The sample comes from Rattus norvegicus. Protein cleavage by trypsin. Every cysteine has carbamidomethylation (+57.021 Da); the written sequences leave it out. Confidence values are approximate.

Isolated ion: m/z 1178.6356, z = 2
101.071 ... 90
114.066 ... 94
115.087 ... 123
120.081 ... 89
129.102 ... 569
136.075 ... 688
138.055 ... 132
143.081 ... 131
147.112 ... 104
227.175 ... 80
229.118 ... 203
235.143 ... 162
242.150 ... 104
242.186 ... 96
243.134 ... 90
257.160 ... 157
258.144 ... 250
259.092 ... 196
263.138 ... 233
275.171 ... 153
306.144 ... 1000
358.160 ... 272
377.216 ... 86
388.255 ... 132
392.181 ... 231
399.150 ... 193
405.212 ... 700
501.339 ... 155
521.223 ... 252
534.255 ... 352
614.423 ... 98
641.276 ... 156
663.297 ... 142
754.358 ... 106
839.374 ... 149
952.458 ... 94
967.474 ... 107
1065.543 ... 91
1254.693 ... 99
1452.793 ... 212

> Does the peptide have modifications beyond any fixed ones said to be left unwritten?
Yes, the peptide is modified: carbamylation on the N-terminus.

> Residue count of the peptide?
Residue count: 20.

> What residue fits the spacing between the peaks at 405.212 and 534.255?
Here the gap is 129.043, a match for glutamate (E) with its residue mass of 129.043.

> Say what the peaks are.
101.071 is imm. Q | 115.087 is a1 | 129.102 is y1-H2O | 136.075 is imm. Y | 143.081 is b1 | 147.112 is y1 | 227.175 is internal-IL | 229.118 is internal-VE | 235.143 is internal-YV-CO | 242.150 is internal-LQ | 242.186 is internal-LK | 243.134 is internal-EL | 257.160 is y2-H2O | 258.144 is y2-NH3 | 259.092 is internal-EE | 263.138 is internal-YV | 275.171 is y2 | 306.144 is b2 | 358.160 is internal-VEE | 377.216 is a3 | 388.255 is y3 | 392.181 is internal-YVE | 399.150 is internal-PEGD | 405.212 is b3 | 501.339 is y4 | 521.223 is internal-YVEE | 534.255 is b4 | 614.423 is y5 | 641.276 is internal-PEGDLE | 663.297 is b5 | 1254.693 is y11 | 1452.793 is y13

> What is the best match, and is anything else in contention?
(+43.01)-VYVEELKPTPEGDLEILLQK (prob. 0.90)

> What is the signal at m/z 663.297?
The ion at m/z 663.297 is b5, corresponding to the first 5 residues (VYVEE), charge 1+.

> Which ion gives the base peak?
At m/z 306.144 the ion is b2, which denotes the first 2 residues (VY), charge 1+.

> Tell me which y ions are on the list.
y1, y2, y3, y4, y5, y11 and y13.

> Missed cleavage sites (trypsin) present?
Zero missed sites.